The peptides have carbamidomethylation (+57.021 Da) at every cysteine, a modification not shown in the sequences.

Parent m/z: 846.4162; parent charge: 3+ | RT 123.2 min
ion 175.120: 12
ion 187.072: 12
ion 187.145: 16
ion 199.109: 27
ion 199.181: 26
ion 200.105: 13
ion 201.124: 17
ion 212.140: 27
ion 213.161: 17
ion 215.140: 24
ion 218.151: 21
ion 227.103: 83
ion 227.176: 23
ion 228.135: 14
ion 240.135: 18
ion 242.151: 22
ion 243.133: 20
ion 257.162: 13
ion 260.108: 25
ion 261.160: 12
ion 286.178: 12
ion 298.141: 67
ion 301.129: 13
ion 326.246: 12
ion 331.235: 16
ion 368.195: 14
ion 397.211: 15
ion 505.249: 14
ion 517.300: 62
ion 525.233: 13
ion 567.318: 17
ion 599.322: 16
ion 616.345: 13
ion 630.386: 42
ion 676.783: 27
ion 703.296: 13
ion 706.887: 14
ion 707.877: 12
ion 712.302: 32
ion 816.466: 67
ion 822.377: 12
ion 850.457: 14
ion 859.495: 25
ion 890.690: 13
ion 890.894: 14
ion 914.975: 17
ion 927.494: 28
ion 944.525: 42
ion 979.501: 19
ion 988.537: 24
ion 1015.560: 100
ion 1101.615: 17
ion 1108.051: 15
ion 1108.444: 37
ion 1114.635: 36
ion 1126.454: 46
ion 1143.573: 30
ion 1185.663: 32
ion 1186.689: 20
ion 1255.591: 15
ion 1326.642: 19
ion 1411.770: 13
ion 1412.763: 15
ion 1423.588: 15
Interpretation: EGENLAHAGSCPEAVAQWIGELAK [secure]
Modifications: only the fixed ones; Formula: C109H169N31O37S; Intensity explained: 63%; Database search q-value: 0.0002; Species: Nematostella vectensis; Precursor neutral mass: 2536.227 Da; Order not fixed by the main ion series: E1-G2, E3-A8, G9-C11, P12-E13, G20-E21, A23-K24
What each peak is: 1015.560 is y(9); 227.103 is int. PE; 816.466 is y(7); 298.141 is int. PEA; 517.300 is y(5); 1126.454 is b(11); 630.386 is y(6); 944.525 is y(8); 1108.444 is b(11)-H2O; 1114.635 is y(10); 1185.663 is y(11); 712.302 is b(14)++; 927.494 is y(8)-NH3; 676.783 is b(13)++; 199.109 is int. PE-CO; 215.140 is int. EL-CO; 242.151 is int. AVA; 218.151 is y(2); 243.133 is int. EL; 201.124 is y(2)-NH3; 331.235 is y(3); 397.211 is int. PEAV; 1412.763 is y(13) 13C; 1423.588 is b(14); 228.135 is int. NL; 1411.770 is y(13); 525.233 is b(5)-H2O; 200.105 is int. AQ; 703.296 is b(14)-H2O++; 822.377 is b(8); 187.072 is b(2)

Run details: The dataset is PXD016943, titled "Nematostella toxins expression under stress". The sample derives from Nematostella vectensis. Sample conditions: material: whole polyps (3 females pooled); strain: North Carolina population; treatment: control (20 °C, normal conditions). The sample was digested using trypsin. The mass spectrometer used was Q Exactive, with HCD as the fragmentation method.